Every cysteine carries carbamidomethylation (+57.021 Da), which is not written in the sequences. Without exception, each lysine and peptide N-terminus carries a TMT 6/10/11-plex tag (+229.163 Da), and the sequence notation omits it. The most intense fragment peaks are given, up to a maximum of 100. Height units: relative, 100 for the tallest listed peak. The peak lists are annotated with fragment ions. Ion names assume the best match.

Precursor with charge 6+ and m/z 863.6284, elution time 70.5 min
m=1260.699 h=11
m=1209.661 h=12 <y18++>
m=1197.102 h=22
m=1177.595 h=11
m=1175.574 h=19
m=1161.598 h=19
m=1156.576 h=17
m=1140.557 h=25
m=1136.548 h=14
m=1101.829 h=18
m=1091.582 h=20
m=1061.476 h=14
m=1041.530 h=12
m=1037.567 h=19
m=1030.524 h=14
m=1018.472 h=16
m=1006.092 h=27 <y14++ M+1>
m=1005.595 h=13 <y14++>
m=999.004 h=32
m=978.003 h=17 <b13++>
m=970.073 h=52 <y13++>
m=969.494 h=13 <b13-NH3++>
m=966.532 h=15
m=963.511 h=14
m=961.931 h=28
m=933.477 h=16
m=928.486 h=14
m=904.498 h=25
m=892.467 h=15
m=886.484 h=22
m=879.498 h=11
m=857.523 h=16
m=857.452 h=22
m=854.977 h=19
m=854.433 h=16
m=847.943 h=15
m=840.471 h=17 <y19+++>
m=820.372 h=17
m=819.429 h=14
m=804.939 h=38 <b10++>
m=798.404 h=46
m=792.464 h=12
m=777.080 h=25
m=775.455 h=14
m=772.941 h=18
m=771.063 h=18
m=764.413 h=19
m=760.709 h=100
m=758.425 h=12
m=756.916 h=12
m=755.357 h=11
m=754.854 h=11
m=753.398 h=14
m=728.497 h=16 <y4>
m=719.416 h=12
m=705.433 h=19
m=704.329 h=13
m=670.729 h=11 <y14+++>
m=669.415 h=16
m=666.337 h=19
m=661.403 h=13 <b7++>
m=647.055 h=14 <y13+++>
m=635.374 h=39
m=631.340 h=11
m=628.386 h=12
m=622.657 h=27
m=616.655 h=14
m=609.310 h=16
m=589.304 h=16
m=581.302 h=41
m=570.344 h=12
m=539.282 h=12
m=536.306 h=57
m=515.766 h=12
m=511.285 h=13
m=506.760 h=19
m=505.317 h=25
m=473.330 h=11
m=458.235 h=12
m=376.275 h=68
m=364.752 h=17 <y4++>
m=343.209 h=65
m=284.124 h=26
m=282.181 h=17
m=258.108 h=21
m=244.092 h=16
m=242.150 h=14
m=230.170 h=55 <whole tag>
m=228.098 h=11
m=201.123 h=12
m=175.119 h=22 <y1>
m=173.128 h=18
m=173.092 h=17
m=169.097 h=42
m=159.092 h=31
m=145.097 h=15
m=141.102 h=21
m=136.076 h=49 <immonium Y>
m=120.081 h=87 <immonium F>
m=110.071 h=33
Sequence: M(ox)FIIDKVDGDVCSLNEFSITGSTYAPEGEVLKNDKPVR
Posterior probability: 90%
Other possibilities: none close
Molecular formula: C218[13C]16H375N51[15N]4O71S2
Error: -0.3 ppm
From protein: Sarcoplasmic/endoplasmic reticulum calcium ATPase 1 (Atp2a1, Q8R429)
Species: Mus musculus
Observed mass: 5175.727 Da

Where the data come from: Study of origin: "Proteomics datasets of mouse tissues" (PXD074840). Species sampled: Mus musculus. Recorded for this sample: strain: C57BL/6N; sex: male and female mixed in TMT set. Peptides were generated by digestion with trypsin. Mass spectrometer Orbitrap Exploris 240, fragmentation HCD.